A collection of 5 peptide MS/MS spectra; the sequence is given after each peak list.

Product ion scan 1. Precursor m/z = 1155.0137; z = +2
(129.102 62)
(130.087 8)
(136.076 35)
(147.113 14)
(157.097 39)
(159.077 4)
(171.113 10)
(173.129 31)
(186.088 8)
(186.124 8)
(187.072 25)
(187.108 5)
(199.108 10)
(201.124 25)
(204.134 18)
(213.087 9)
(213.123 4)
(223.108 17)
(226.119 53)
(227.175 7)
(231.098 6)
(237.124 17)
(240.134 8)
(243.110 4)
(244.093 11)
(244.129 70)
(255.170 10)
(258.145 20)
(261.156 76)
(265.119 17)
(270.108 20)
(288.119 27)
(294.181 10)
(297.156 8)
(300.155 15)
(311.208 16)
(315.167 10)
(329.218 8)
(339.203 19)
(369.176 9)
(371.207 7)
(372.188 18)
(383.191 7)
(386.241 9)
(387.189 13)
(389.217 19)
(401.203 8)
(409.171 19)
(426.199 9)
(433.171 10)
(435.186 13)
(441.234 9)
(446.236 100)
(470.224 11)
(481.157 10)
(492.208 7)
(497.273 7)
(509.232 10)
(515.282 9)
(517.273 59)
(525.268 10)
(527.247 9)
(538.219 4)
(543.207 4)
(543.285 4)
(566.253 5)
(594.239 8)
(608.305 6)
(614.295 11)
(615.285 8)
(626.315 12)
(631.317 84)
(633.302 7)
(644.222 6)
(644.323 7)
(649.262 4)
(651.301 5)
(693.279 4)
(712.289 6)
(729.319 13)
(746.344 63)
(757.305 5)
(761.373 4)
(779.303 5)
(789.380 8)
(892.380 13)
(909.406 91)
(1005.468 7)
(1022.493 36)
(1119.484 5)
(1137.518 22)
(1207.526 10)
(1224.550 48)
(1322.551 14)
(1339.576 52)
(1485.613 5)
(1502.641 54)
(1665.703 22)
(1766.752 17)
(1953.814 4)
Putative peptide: GVSLGETYYDSDIYDNAGQGGK (almost certain)
Interpreted peaks: 147.113 = y1 +K | 204.134 = y2 +G | 261.156 = y3 +G | 389.217 = y4 +Q | 446.236 = y5 +G | 517.273 = y6 +A | 631.317 = y7 +N | 746.344 = y8 +D | 909.406 = y9 +Y | 1022.493 = y10 +I | 1137.518 = y11 +D | 1224.550 = y12 +S | 1339.576 = y13 +D | 1502.641 = y14 +Y | 1665.703 = y15 +Y | 1766.752 = y16 +T | 157.097 = b2 +GV | 244.129 = b3 +S | 644.323 = b7 | 130.087 = y1-NH3 | 186.124 = y2-H2O | 187.108 = y2-NH3 | 371.207 = y4-H2O | 372.188 = y4-NH3 | 614.295 = y7-NH3 | 729.319 = y8-NH3 | 892.380 = y9-NH3 | 1005.468 = y10-NH3 | 1207.526 = y12-NH3 | 1322.551 = y13-NH3 | 1485.613 = y14-NH3 | 226.119 = b3-H2O | 339.203 = b4-H2O | 525.268 = b6-H2O | 626.315 = b7-H2O | 789.380 = b8-H2O | 129.102 = a2 | 159.077 = int(GE-CO) | 171.113 = int(LG) | 173.129 = int(SL-CO) | 186.088 = int(NA) | 187.072 = int(GE) | 201.124 = int(SL) | 213.087 = int(ET-H2O) | 231.098 = int(ET) | 237.124 = int(TY-CO) | 240.134 = int(SLG-H2O) | 243.110 = int(NAG) | 258.145 = int(SLG) | 265.119 = int(TY) | 270.108 = int(GET-H2O) | 288.119 = int(GET) | 300.155 = int(LGE) | 387.189 = int(SLGE) | 401.203 = int(LGET) | 481.157 = int(YDSD) | 543.207 = int(TYYD) | 136.076 = Imm-Y

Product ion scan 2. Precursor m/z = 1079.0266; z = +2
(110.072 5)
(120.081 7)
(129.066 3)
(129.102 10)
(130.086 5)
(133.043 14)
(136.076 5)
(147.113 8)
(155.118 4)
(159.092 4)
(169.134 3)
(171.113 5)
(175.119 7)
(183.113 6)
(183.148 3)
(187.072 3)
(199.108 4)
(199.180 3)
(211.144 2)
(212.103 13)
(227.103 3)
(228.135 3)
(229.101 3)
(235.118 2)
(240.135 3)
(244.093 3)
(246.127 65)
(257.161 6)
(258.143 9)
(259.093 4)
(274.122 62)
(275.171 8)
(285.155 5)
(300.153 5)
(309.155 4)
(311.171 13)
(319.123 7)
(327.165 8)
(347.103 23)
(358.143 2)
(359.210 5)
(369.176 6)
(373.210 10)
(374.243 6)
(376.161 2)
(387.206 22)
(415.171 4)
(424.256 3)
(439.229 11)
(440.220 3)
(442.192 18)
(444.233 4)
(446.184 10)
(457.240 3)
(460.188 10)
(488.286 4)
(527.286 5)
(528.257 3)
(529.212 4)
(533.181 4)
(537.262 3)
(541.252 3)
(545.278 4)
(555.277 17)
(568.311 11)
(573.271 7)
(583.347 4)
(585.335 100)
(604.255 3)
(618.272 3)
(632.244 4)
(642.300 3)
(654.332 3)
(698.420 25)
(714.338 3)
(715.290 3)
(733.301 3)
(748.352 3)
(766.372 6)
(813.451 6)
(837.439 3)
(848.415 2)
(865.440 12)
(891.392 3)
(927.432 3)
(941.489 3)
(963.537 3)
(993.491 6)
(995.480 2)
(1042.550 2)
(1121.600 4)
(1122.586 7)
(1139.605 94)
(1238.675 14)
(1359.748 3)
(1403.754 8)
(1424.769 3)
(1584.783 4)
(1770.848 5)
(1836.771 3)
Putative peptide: C(cam)LIGEC(cam)WVPTQDLPNVQK (almost certain)
Interpreted peaks: 147.113 = y1 +K | 275.171 = y2 +Q | 374.243 = y3 +V | 488.286 = y4 +N | 585.335 = y5 +P | 698.420 = y6 +L | 813.451 = y7 +D | 1042.550 = y9 +TQ | 1139.605 = y10 +P | 1238.675 = y11 +V | 1584.783 = y13 +C(cam)W | 1770.848 = y15 +GE | 274.122 = b2 +C(cam)L | 387.206 = b3 +I | 444.233 = b4 +G | 573.271 = b5 +E | 733.301 = b6 +C(cam) | 129.102 = y1-H2O | 130.086 = y1-NH3 | 257.161 = y2-H2O | 258.143 = y2-NH3 | 568.311 = y5-NH3 | 1121.600 = y10-H2O | 1122.586 = y10-NH3 | 848.415 = y14-H2O(2+) | 715.290 = b6-H2O | 133.043 = a1 | 246.127 = a2 | 359.210 = a3 | 545.278 = a5 | 171.113 = int(IG) | 183.148 = int(LP-CO) | 187.072 = int(GE) | 199.108 = int(PT) | 211.144 = int(LP) | 212.103 = int(PN) | 228.135 = int(VQ) | 244.093 = int(QD) | 300.153 = int(IGE) | 309.155 = int(PTQ-H2O) | 311.171 = int(PNV) | 327.165 = int(PTQ) | 347.103 = int(GEC(cam)) | 424.256 = int(LPNV) | 439.229 = int(PNVQ) | 442.192 = int(PTQD) | 446.184 = int(C(cam)WV) | 460.188 = int(IGEC(cam)) | 533.181 = int(GEC(cam)W) | 555.277 = int(PTQDL) | 159.092 = Imm-W

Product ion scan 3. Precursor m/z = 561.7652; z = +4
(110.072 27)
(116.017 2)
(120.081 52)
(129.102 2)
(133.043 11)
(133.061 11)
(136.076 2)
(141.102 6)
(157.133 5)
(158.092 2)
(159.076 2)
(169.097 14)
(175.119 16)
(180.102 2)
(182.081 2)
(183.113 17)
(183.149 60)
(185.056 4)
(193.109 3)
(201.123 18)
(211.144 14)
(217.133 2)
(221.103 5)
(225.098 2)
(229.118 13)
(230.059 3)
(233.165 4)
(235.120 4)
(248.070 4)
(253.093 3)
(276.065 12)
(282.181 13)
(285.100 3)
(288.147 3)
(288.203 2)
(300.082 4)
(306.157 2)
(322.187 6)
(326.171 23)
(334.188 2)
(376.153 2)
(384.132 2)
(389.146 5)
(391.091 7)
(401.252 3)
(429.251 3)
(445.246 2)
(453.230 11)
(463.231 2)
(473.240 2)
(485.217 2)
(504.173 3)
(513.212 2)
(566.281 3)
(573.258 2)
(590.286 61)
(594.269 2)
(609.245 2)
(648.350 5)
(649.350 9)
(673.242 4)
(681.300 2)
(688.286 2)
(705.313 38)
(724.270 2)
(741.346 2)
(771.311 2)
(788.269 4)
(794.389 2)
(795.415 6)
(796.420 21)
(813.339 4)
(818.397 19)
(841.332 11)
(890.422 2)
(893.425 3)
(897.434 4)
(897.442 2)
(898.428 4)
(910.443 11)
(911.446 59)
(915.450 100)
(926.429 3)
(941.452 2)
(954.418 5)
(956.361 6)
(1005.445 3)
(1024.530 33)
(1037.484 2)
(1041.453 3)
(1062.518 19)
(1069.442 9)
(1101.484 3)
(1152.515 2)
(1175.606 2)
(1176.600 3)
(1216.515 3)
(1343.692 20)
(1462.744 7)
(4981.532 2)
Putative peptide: LDC(cam)DLM(ox)HPALFPIDHMFR (almost certain)
Interpreted peaks: 175.119 = y1 +R | 322.187 = y2 +F | 453.230 = y3 +M | 590.286 = y4 +H | 705.313 = y5 +D | 818.397 = y6 +I | 915.450 = y7 +P | 1062.518 = y8 +F | 1175.606 = y9 +L | 1343.692 = y11 +PA | 229.118 = b2 +LD | 389.146 = b3 +C(cam) | 504.173 = b4 +D | 1069.442 = b9 | 158.092 = y1-NH3 | 573.258 = y4-NH3 | 688.286 = y5-NH3 | 897.442 = y7-H2O | 898.428 = y7-NH3 | 1462.744 = y12-H2O | 1005.445 = b9-CH4SO | 201.123 = a2 | 1041.453 = a9 | 141.102 = int(PA-CO) | 169.097 = int(PA) | 183.149 = int(PI-CO) | 211.144 = int(PI) | 225.098 = int(DH-CO) | 235.120 = int(HP) | 248.070 = int(DC(cam)-CO) | 253.093 = int(DH) | 276.065 = int(DC(cam)) | 282.181 = int(PAL) | 285.100 = int(M(ox)H) | 306.157 = int(HPA) | 326.171 = int(PID) | 376.153 = int(DLM(ox)) | 384.132 = int(DHM) | 391.091 = int(DC(cam)D) | 429.251 = int(PALF) | 463.231 = int(PIDH) | 473.240 = int(FPID) | 513.212 = int(DLM(ox)H) | 594.269 = int(PIDHM) | 110.072 = Imm-H | 120.081 = Imm-F | 133.043 = Imm-C(cam) | 1176.600 = y9 13C

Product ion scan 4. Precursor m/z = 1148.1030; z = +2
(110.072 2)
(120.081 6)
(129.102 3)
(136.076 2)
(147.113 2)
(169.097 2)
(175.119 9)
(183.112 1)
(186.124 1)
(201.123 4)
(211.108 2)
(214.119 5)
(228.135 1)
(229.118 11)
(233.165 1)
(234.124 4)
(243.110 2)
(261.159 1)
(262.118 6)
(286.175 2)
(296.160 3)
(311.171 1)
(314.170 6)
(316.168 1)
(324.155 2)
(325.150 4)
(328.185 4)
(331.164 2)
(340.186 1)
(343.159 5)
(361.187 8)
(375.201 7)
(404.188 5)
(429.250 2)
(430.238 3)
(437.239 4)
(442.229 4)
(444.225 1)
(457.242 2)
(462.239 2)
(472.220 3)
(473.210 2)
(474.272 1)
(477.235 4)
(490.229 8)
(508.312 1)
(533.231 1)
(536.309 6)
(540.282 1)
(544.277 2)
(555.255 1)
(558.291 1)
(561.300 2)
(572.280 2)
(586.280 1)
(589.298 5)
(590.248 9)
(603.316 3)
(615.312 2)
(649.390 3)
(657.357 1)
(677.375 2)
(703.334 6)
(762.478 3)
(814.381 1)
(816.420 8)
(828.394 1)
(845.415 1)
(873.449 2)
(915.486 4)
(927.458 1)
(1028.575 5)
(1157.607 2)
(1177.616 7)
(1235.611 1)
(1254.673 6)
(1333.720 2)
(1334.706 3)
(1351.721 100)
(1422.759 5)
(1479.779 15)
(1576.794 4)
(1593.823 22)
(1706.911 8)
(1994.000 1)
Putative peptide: VEVNFINGAPPELVLLGENDR (almost certain)
Interpreted peaks: 175.119 = y1 +R | 404.188 = y3 +ND | 533.231 = y4 +E | 590.248 = y5 +G | 703.334 = y6 +L | 915.486 = y8 +VL | 1028.575 = y9 +L | 1157.607 = y10 +E | 1254.673 = y11 +P | 1351.721 = y12 +P | 1422.759 = y13 +A | 1593.823 = y15 +NG | 1706.911 = y16 +I | 229.118 = b2 +VE | 328.185 = b3 +V | 442.229 = b4 +N | 589.298 = b5 +F | 816.420 = b7 +IN | 873.449 = b8 +G | 1479.779 = b14 | 1333.720 = y12-H2O | 1334.706 = y12-NH3 | 1576.794 = y15-NH3 | 211.108 = b2-H2O | 927.458 = b9-NH3 | 201.123 = a2 | 561.300 = a5 | 169.097 = int(AP) | 186.124 = int(VN-CO) | 214.119 = int(VN) | 228.135 = int(IN) | 233.165 = int(FI-CO) | 234.124 = int(NF-CO) | 243.110 = int(NGA) | 261.159 = int(FI) | 262.118 = int(NF) | 324.155 = int(PPE) | 325.150 = int(EVN-H2O) | 340.186 = int(PEL) | 343.159 = int(EVN) | 361.187 = int(VNF) | 375.201 = int(NFI) | 437.239 = int(PPEL) | 474.272 = int(VNFI) | 490.229 = int(EVNF) | 536.309 = int(PPELV) | 649.390 = int(PPELVL) | 120.081 = Imm-F

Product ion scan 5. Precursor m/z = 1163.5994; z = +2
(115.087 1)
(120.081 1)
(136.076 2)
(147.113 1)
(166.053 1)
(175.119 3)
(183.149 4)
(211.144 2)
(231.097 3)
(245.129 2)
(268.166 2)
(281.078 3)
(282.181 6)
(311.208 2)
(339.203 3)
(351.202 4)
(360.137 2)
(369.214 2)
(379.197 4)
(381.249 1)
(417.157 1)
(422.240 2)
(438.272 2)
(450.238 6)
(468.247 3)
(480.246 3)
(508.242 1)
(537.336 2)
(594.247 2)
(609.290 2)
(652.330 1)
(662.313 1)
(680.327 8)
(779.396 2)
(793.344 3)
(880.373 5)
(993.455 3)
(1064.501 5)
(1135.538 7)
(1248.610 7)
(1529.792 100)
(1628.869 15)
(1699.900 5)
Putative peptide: TEEGPLAVPALLAALSGAAC(cam)C(cam)VR (almost certain)
Interpreted peaks: 175.119 = y1 +R | 594.247 = y4 +C(cam)C(cam)V | 793.344 = y7 +GAA | 880.373 = y8 +S | 993.455 = y9 +L | 1064.501 = y10 +A | 1135.538 = y11 +A | 1248.610 = y12 +L | 1529.792 = y15 +PAL | 1628.869 = y16 +V | 1699.900 = y17 +A | 231.097 = b2 +TE | 360.137 = b3 +E | 417.157 = b4 +G | 609.290 = b6-H2O | 680.327 = b7-H2O | 779.396 = b8-H2O | 183.149 = int(PL-CO) | 211.144 = int(PL) | 268.166 = int(GPL) | 282.181 = int(PLA) | 339.203 = int(GPLA) | 381.249 = int(PLAV) | 537.336 = int(PALLAA)

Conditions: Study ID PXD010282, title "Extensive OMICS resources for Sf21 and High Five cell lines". Species listed for the study: Spodoptera frugiperda and Trichoplusia ni. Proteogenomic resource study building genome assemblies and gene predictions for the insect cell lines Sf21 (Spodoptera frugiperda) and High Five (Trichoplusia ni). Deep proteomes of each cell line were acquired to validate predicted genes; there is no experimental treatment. Proteolytic enzyme: trypsin. Note that fragments of known charge are reported as if singly charged.